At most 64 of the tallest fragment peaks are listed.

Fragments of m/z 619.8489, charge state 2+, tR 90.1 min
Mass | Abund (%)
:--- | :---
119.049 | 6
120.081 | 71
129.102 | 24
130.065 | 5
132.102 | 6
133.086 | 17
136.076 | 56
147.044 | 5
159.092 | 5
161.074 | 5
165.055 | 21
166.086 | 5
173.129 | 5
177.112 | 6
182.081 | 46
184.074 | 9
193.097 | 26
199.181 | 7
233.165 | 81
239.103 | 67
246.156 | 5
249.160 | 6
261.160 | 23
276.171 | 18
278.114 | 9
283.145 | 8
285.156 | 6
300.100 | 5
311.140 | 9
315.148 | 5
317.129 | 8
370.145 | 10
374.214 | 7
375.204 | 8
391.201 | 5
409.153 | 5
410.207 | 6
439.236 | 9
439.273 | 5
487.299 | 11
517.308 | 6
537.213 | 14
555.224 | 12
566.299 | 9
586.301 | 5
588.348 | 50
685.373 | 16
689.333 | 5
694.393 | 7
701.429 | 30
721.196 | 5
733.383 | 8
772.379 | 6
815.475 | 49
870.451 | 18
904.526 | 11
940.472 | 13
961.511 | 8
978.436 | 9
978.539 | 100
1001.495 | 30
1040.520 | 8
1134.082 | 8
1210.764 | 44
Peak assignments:
y2 246.156
y3 374.214
y4 487.299
y5 588.348
y6 701.429
y7 815.475
y8 978.539
b2 261.160
y8-NH3 961.511
a2 233.165
internal YN 278.114
internal LYN 391.201
Imm-F 120.081
Imm-Y 136.076
Best candidate: FLYNLTLQRA - very strong, 99%
Modified residues: none
Chemical formula: C58H91N15O15
Bond coverage: 7 of 9
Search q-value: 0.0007
From protein: Splicing factor 3B subunit 3 (SF3B3, Q15393)
Position in protein: 2-11
Species: Homo sapiens
Observed mass: 1237.683 Da
Order taken from the database: F1-L2, R9-A10
Probably co-isolated: FKYFVQGMGY [z=2] - y1 182.081, y2 239.103, b2 276.171, y3 370.145, b3 439.236, y5 555.224, b4 586.301, b5 685.373, b7 870.451, b8 1001.495

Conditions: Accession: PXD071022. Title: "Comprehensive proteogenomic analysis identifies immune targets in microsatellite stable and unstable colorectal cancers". Sample species: Homo sapiens. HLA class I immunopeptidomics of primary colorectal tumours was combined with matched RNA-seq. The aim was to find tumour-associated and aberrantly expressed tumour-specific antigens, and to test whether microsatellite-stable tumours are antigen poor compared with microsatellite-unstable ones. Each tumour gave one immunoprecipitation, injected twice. Recorded for this sample: material: primary tumor tissue (colon); clinical group: colorectal adenocarcinoma; extract: HLA class I peptides (W6/32 immunoprecipitation). These are peptides measured without any protease digest. What were the spectra measured on? Orbitrap Ascend.